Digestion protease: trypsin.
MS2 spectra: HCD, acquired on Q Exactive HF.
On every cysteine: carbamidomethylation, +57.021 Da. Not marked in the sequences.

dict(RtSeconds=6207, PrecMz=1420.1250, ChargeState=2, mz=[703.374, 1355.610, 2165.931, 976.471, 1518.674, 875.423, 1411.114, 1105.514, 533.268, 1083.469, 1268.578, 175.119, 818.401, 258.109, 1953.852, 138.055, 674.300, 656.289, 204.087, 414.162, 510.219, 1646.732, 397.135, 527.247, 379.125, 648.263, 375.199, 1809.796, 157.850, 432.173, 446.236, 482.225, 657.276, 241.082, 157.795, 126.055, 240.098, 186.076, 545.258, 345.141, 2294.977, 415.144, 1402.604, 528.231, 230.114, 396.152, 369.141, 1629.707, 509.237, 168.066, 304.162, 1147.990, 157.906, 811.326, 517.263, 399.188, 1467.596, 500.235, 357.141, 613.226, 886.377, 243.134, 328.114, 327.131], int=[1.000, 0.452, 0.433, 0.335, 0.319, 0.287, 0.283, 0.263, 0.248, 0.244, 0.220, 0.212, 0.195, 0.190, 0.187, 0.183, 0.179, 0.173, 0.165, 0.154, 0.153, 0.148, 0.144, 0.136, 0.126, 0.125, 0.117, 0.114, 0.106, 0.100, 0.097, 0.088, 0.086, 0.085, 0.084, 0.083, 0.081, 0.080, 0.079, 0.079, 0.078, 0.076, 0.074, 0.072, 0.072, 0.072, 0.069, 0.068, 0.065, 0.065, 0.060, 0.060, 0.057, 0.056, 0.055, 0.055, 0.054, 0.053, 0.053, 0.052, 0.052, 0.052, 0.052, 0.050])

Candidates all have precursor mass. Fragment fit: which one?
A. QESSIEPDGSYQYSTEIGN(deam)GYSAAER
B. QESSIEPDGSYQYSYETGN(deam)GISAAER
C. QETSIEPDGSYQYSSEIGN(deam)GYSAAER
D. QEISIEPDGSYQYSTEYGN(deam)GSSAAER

B, QESSIEPDGSYQYSYETGN(deam)GISAAER. Matches (b and y ions) = 21 for A, 26 for B, 6 for C and 6 for D.

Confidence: almost certain
Fragment assignments:
* 703.37 = y7
* 1355.61 = y13
* 2165.93 = y20
* 976.47 = y10
* 1518.67 = y14
* 875.42 = y9
* 1411.11 = precursor-H2O(2+)
* 1105.51 = y11
* 533.27 = y5
* 1083.47 = y20(2+)
* 1268.58 = y12
* 175.12 = y1
* 818.40 = y8
* 258.11 = b2
* 1953.85 = y18
* 674.30 = b6
* 656.29 = b6-H2O
* 414.16 = b4-H2O
* 1646.73 = y15
* 527.25 = b5-H2O
* 648.26 = int. PDGSYQ
* 375.20 = y3
* 1809.80 = y16
* 432.17 = b4
* 446.24 = y4
* 657.28 = b6-NH3
* 241.08 = b2-NH3
* 240.10 = b2-H2O
* 545.26 = b5
* 345.14 = b3
* 2294.98 = y21
* 415.14 = b4-NH3
* 528.23 = b5-NH3
* 230.11 = a2
* 1629.71 = y15-NH3
* 304.16 = y2
* 1147.99 = y21(2+)
* 517.26 = a5
* 1467.60 = b13-NH3
* 357.14 = int. PDGS
* 886.38 = b8
* 243.13 = int. IE
* 328.11 = b3-NH3
* 327.13 = b3-H2O